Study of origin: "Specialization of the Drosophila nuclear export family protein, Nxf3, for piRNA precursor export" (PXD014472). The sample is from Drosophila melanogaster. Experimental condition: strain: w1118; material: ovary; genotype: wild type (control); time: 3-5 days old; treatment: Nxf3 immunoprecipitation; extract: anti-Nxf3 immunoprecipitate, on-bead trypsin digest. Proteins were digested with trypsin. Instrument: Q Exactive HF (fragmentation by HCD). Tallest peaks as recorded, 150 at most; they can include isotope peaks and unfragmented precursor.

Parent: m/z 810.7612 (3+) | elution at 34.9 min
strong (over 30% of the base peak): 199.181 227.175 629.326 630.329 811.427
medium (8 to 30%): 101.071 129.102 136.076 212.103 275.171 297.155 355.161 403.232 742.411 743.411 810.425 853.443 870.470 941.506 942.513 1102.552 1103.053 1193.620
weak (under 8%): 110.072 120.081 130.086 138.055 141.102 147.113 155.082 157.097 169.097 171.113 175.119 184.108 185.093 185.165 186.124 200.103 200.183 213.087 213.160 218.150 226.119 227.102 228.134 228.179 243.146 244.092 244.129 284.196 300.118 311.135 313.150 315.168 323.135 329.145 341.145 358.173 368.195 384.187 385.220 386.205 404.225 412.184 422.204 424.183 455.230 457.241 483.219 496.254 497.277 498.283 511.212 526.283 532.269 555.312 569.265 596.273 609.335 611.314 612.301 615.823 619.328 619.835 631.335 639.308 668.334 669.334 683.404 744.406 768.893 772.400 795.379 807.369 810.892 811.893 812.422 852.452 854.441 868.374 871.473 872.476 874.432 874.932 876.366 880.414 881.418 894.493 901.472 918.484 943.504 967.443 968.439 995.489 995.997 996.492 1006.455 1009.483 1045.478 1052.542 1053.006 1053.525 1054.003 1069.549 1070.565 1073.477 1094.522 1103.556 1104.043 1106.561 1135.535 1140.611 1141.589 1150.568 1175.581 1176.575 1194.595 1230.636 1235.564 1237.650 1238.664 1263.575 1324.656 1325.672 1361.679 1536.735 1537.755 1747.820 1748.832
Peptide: ILVDNKPNPDSPAQAQLPEQGAK, 99%
Modifications: none; Formula: C105H172N30O36; Theoretical neutral mass: 2429.2551 Da; Explained intensity: 72%; Cleavages seen: 19 of 22; Source protein: Small ribosomal subunit protein mS39 (Ptcd3, A1Z9A8); Location: 503-525; Protein's organism: Drosophila melanogaster; Residues the ladder does not order: P7-N8, P9-D10
Annotation:
* 147.113 = y1
* 218.150 = y2
* 275.171 = y3
* 403.232 = y4
* 532.269 = y5
* 629.326 = y6
* 315.168 = y6^2
* 742.411 = y7
* 870.470 = y8
* 941.506 = y9
* 1069.549 = y10
* 1140.611 = y11
* 1237.650 = y12
* 619.328 = y12^2
* 1536.735 = y15
* 768.893 = y15^2
* 874.432 = y17^2
* 995.489 = y19^2
* 1053.006 = y20^2
* 1102.552 = y21^2
* 227.175 = b2
* 555.312 = b5
* 683.404 = b6
* 894.493 = b8
* 1106.561 = b10
* 1193.620 = b11
* 1361.679 = b13
* 901.472 = b17^2
* 129.102 = y1-H2O
* 130.086 = y1-NH3
* 385.220 = y4-H2O
* 386.205 = y4-NH3
* 611.314 = y6-H2O
* 612.301 = y6-NH3
* 852.452 = y8-H2O
* 853.443 = y8-NH3
* 1052.542 = y10-NH3
* 526.283 = y10-H2O^2
* 1150.568 = y22-NH3^2
* 1175.581 = b11-H2O
* 1176.575 = b11-NH3
* 772.400 = b15-NH3^2
* 199.181 = a2
* 141.102 = int. PA-CO
* 157.097 = int. SP-CO
* 169.097 = int. PA
* 184.108 = int. PN-CO
* 185.093 = int. SP
* 185.165 = int. LV-CO
* 200.103 = int. AQ
* 212.103 = int. PN
* 213.087 = int. PD
* 213.160 = int. LV
* 227.102 = int. PE
* 243.146 = int. NK
* 297.155 = int. PAQ
* 300.118 = int. PDS
* 329.145 = int. VDN
* 355.161 = int. PEQ
* 358.173 = int. DNK
* 368.195 = int. PAQA
* 384.187 = int. SPAQ
* 412.184 = int. PEQG
* 424.183 = int. PNPD
* 457.241 = int. VDNK
* 483.219 = int. PEQGA
* 496.254 = int. PAQAQ
* 511.212 = int. PNPDS
* 609.335 = int. PAQAQL
* 101.071 = immonium Q
* 200.183 = a2 iso1
* 228.179 = b2 iso1
* 619.835 = y12^2 iso1
* 630.329 = y6 iso1
* 631.335 = y6 iso2
* 743.411 = y7 iso1
* 854.441 = y8-NH3 iso1
* 871.473 = y8 iso1
* 872.476 = y8 iso2
* 874.932 = y17^2 iso1
* 942.513 = y9 iso1
* 995.997 = y19^2 iso1
* 996.492 = y19^2 iso2
* 1103.053 = y21^2 iso1
* 1103.556 = y21^2 iso2
* 1238.664 = y12 iso1